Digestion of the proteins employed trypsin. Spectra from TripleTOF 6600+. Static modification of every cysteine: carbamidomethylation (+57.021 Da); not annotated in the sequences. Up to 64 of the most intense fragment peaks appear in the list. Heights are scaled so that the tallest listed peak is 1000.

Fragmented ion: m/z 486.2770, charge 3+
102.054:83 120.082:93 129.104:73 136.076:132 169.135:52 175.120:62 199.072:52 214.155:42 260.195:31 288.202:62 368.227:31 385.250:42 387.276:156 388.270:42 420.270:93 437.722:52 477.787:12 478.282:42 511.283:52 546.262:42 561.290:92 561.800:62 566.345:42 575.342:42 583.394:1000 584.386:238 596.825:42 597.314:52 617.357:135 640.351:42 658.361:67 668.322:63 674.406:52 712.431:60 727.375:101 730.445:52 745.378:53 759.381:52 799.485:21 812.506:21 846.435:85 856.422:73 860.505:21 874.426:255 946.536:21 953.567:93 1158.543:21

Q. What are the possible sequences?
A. GKLPDFSEPVVLR, probability 0.99

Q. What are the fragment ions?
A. [(102.05, "Imm-E"), (120.08, "Imm-F"), (175.12, "y1"), (288.20, "y2"), (387.28, "y3"), (437.72, "b8++"), (511.28, "b5"), (583.39, "y5"), (640.35, "b6-H2O"), (658.36, "b6"), (712.43, "y6"), (727.38, "b7-H2O"), (745.38, "b7"), (846.44, "a8"), (856.42, "b8-H2O"), (874.43, "b8"), (946.54, "y8")]

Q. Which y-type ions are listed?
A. y1, y2, y3, y5, y6 and y8.

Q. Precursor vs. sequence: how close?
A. The m/z calculates to 486.2768, so the error is +0.4 ppm.